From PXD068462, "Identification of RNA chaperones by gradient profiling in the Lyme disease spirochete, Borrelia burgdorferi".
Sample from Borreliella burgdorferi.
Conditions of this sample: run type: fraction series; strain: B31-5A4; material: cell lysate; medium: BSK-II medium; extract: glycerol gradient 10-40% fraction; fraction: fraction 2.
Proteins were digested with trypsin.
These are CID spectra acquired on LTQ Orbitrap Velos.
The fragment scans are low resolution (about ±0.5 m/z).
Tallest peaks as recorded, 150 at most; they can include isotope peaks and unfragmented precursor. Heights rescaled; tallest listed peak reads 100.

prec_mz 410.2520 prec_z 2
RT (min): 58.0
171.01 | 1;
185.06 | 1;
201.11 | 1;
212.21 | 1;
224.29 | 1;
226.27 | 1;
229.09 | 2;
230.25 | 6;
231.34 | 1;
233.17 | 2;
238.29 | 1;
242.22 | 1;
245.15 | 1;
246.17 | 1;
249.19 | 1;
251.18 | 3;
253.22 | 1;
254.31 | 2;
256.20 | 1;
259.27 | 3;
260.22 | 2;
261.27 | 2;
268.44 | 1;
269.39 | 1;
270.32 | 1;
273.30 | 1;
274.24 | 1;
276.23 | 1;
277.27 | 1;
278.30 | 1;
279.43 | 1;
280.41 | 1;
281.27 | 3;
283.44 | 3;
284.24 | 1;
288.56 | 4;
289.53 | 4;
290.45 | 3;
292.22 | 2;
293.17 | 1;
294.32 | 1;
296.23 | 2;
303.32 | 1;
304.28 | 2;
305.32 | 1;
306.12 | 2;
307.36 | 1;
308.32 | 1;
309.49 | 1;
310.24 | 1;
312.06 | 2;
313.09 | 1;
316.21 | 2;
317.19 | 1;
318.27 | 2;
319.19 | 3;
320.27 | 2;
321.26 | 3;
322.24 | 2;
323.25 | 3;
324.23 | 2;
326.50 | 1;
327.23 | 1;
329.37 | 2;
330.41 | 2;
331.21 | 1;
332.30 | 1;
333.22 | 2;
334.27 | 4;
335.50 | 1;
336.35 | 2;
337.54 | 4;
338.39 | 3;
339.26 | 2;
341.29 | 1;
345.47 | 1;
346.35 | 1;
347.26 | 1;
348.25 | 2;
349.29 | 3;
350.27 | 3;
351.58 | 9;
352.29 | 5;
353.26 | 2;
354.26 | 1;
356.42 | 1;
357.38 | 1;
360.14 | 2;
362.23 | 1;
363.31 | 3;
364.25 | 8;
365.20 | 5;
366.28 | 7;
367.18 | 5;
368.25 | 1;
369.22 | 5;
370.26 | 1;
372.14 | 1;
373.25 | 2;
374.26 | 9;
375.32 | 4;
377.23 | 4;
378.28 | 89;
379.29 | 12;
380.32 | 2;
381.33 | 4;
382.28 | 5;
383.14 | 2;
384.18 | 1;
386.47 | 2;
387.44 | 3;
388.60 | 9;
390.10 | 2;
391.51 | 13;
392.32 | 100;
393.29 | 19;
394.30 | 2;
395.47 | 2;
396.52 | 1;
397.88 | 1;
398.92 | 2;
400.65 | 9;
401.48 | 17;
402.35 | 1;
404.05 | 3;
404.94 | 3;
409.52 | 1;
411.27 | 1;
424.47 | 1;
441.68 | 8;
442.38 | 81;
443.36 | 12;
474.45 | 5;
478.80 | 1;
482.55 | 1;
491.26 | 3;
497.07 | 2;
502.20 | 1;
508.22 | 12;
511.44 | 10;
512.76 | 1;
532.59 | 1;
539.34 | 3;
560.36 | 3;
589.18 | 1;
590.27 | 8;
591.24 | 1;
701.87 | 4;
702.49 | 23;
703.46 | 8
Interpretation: TKVIPYV, 98%
Mods: none | Elemental formula: C40H66N8O10 | Calculated monoisotopic mass: 818.4902 Da | Cleavages seen: 5 of 6 | Source protein: Alpha-S2-casein (CSN1S2, P02663) | Species: Bos taurus | Neutral mass: 818.489 Da | Peptide ends: one end was not made by the enzyme
Peak labels:
* 281.27 = y2
* 378.28 = y3
* 491.26 = y4
* 230.25 = b2
* 442.38 = b4
* 539.34 = b5
* 702.49 = b6
* 511.44 = a5
* 401.48 = prec-H2O++
* 379.29 = y3 iso1
* 443.36 = b4 iso1
* 703.46 = b6 iso1